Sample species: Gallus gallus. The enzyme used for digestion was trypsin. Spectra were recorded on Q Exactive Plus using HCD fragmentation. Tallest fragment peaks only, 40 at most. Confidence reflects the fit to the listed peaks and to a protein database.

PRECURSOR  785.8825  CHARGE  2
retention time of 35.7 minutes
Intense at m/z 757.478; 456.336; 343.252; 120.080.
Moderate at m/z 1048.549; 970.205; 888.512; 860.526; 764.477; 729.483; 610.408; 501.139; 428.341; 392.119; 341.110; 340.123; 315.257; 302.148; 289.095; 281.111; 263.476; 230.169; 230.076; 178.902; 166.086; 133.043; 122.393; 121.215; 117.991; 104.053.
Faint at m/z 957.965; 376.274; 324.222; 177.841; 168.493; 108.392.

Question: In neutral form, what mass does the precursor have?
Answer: Taking the proton mass 1.00728 off the m/z and then multiplying by 2 gives 1569.750 Da.

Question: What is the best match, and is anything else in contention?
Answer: (tmt)-IIPGFMC(cam)QGGDF
Confidence: 99%
Other contenders: none found

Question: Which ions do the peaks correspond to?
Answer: 456.336 [b2], 757.478 [b5], 343.252 [b1], 120.080 [Imm-F], 888.512 [b6], 230.169 [whole tag], 133.043 [Imm-C(cam)], 610.408 [b4], 729.483 [a5], 166.086 [y1], 104.053 [Imm-M], 281.111 [y2], 289.095 [internal C(cam)Q], 230.076 [internal GGD], 860.526 [a6], 1048.549 [b7], 315.257 [a1], 302.148 [internal PGF], 428.341 [a2]

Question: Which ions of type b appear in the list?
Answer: b1, b2, b4, b5, b6 and b7.